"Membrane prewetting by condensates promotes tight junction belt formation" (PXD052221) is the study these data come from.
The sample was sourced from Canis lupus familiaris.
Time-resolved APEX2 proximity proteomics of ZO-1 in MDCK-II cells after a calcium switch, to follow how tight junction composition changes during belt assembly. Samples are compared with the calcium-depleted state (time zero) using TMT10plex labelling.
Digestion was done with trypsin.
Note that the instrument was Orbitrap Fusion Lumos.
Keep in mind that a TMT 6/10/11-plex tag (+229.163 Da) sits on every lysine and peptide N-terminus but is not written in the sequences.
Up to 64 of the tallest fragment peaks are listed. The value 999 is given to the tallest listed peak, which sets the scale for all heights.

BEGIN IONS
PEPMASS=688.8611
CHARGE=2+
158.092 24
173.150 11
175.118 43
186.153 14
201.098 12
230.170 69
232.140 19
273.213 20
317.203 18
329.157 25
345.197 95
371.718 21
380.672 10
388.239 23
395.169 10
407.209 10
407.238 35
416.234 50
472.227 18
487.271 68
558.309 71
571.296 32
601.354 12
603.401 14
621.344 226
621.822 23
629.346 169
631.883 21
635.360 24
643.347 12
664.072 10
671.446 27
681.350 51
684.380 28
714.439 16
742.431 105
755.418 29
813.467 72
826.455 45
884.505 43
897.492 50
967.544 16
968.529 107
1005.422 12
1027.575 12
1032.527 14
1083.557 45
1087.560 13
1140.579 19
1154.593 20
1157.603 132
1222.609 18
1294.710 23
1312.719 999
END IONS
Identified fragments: y(1) = 175.118 | y(2) = 232.140 | y(11) = 1032.527 | b(1) = 345.197 | b(2) = 416.234 | b(3) = 487.271 | b(4) = 558.309 | b(5) = 629.346 | b(6) = 742.431 | b(7) = 813.467 | b(8) = 884.505 | y(1)-NH3 = 158.092 | y(3)-NH3 = 329.157 | y(6)-CH4SO = 571.296 | y(7)-CH4SO = 684.380 | y(8)-CH4SO = 755.418 | y(9)-CH4SO = 826.455 | y(10)-CH4SO = 897.492 | y(11)-CH4SO = 968.529 | b(9)-CH4SO = 967.544 | a(1) = 317.203 | a(2) = 388.239 | a(5) = 601.354 | a(6) = 714.439 | whole tag = 230.170
Proposed peptide: DAAAALAAM(ox)NGR
Chance of being right: 0.99
Next best: none close
Modifications: oxidation on M9 | Chemical formula: C53[13C]4H98N17[15N]O19S | Precursor mass error: -0.3 ppm | Matched intensity: 40% | Bond coverage: 10 of 11 | Protein match: Nucleolysin TIAR (TIAL1, A0A8C0TWW4) | Protein positions: 77-88 | Organism: Canis lupus | Precursor neutral mass: 1375.708 Da | Order not fixed by the main ion series: M9-N10